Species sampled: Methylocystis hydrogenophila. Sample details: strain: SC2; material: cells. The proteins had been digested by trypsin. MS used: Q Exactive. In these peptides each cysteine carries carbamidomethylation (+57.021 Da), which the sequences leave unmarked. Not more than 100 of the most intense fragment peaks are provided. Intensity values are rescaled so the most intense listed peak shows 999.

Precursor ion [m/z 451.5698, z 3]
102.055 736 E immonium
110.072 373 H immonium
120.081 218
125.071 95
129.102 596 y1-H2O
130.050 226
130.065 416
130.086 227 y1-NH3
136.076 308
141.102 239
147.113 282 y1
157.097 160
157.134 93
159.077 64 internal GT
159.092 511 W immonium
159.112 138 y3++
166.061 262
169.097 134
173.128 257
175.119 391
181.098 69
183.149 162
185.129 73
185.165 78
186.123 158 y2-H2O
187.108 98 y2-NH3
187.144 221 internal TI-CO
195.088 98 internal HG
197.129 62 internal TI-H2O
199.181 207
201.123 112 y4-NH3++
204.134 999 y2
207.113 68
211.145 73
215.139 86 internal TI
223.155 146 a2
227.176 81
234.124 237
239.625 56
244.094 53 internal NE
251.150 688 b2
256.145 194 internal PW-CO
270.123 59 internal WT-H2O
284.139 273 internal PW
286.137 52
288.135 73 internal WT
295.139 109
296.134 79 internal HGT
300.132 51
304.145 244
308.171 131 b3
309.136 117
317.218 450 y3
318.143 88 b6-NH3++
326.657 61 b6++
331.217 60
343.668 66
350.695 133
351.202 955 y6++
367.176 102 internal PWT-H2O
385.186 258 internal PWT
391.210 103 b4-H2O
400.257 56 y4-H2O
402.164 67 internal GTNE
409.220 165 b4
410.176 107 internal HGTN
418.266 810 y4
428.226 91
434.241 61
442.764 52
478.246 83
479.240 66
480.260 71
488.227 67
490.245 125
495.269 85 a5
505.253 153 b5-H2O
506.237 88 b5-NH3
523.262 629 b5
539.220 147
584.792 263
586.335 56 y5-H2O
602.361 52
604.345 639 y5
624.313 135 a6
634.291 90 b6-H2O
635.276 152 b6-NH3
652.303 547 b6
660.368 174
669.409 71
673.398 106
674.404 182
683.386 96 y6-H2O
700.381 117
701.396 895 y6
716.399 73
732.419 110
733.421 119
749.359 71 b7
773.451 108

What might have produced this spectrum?
IHGTNEPWTIGK [99%]

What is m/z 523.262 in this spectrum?
That peak, m/z 523.262, is b5: the first 5 residues (IHGTN), charge 1+.